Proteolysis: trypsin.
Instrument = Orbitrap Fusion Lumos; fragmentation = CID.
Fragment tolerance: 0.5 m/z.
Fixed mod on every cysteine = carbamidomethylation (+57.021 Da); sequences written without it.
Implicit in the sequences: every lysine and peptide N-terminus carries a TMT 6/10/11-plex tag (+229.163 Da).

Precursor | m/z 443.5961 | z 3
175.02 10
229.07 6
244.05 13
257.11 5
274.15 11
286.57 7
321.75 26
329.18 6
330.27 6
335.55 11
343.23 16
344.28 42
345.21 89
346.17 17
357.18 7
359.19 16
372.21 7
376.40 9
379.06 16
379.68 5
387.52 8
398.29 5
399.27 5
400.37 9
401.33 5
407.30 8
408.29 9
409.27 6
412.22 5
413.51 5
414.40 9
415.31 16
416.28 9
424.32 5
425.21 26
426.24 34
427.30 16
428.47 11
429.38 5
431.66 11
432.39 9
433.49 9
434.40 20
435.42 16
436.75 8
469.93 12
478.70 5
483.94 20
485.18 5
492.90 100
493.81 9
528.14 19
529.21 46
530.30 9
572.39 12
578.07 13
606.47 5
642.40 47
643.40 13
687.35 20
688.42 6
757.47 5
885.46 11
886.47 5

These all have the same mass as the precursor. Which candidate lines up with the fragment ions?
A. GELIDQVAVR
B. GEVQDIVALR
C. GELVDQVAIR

A; GELIDQVAVR.

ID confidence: 0.99
Fragment ions: 492.90 b(7) 2+; 345.21 y(3); 642.40 b(4); 529.21 b(3); 344.28 y(6) 2+; 426.24 y(4)-H2O; 483.94 b(7)-H2O 2+; 687.35 y(6); 434.40 b(6)-H2O 2+; 578.07 b(9) 2+; 643.40 b(4) M+1; 572.39 y(5); 885.46 b(6); 274.15 y(2); 175.02 y(1); 530.30 b(3) M+1; 286.57 y(5) 2+; 688.42 y(6) M+1; 398.29 b(2)-H2O; 257.11 y(2)-NH3; 886.47 b(6) M+1; 757.47 b(5)